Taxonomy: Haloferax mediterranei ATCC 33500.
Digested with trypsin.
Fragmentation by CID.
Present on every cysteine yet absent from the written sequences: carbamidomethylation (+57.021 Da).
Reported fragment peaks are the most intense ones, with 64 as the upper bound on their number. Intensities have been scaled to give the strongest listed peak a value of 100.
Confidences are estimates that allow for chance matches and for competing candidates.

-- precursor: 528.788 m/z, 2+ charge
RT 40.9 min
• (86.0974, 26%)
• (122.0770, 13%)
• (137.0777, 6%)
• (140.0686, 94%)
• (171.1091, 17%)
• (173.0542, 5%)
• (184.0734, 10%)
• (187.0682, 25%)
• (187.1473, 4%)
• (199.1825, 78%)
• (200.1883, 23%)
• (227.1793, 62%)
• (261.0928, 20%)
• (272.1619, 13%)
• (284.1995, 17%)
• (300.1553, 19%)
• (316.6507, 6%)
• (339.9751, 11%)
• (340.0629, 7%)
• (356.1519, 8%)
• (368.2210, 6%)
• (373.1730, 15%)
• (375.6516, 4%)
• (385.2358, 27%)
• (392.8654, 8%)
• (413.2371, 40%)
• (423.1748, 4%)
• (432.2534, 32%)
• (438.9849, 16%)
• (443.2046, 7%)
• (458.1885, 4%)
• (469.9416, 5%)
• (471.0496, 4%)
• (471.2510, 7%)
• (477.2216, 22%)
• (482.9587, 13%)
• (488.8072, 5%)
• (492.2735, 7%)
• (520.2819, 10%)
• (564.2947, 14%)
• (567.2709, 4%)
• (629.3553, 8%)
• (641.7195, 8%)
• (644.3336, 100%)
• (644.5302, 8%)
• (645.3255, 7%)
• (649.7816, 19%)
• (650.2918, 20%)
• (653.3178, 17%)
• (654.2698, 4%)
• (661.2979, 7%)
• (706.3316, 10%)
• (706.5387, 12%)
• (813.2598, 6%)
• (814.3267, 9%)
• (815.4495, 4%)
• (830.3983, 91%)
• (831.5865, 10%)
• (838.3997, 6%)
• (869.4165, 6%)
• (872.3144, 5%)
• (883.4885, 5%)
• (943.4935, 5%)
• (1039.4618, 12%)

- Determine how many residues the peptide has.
  10 residues long.

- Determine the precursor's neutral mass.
  The m/z less the proton mass (1.00728), all multiplied by 2, is 1055.561 Da.

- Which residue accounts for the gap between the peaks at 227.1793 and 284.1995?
  Peak-to-peak difference 57.0202; matches glycine (G), residue mass 57.0215.

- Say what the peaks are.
  432.2534  y4
644.3336  y6 +PD
830.3983  y8 +GE
943.4935  y9 +L
227.1793  b2 +IL
284.1995  b3 +G
413.2371  b4 +E
492.2735  b5-H2O
199.1825  a2
520.2819  p-NH3^2+
173.0542  int DG
300.1553  int LGE
373.1730  int DGSI
86.0974  imm(L/I)
200.1883  a2 isotope

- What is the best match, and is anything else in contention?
  - ILGEPDGSIR, probability 0.98

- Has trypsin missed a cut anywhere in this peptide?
  Count: 0.

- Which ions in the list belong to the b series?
  b2, b3 and b4.

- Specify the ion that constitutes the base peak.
  m/z: 644.3336 | Ion: y6 | Description: the last 6 residues (PDGSIR), charge 1+

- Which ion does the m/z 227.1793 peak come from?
  You are looking at b2 at m/z 227.1793, which corresponds to the first 2 residues (IL), charge 1+.